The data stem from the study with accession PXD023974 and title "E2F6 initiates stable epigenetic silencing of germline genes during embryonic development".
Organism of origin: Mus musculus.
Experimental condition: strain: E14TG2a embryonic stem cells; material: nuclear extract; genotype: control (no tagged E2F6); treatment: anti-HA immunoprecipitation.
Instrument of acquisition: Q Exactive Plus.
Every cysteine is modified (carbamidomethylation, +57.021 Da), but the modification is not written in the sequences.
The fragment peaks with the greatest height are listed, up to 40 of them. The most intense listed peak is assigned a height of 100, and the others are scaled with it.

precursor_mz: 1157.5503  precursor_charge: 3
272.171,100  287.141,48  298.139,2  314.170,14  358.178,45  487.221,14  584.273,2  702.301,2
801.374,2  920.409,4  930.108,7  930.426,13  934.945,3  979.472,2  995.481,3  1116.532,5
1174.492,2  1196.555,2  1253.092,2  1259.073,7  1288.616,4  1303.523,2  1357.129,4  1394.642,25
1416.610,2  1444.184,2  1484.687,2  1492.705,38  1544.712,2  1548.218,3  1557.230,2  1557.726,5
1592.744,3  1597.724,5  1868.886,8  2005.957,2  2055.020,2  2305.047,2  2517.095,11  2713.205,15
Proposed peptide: [Acetyl]-MLAEPVPDALEQEHPGAVKLEEDEVGEEDPR
Confidence: 99%
Elemental formula: C148H232N38O56S
Error: +2.8 ppm
Protein match: Zinc finger and SCAN domain-containing protein 10 (Zscan10, Q3URR7)
Protein positions: 1-31
Species: Mus musculus
Precursor neutral mass: 3469.629 Da
Residues the ladder does not order: M1-L2, P7-D8, E11-E13, P15-V18, E22-D23, G26-D29, P30-R31
Fragment assignments: y(2) = 272.171, b(2) = 287.141, int AEP = 298.139, int LAE = 314.170, b(3) = 358.178, b(4) = 487.221, b(5) = 584.273, y(6) = 702.301, y(7) = 801.374, y(8) = 930.426, y(17)^2+ = 934.945, y(10) = 1174.492, y(21)^2+ = 1196.555, y(22)^2+ = 1253.092, y(23)^2+ = 1288.616, y(11) = 1303.523, y(25)^2+ = 1394.642, y(12) = 1416.610, y(26)^2+ = 1444.184, y(27)^2+ = 1492.705, y(13) = 1544.712, y(28)-H2O^2+ = 1548.218, y(28)^2+ = 1557.230, y(28)^2+ isotope = 1557.726, y(29)^2+ = 1592.744, y(17) = 1868.886, y(18) = 2005.957, b(19) = 2055.020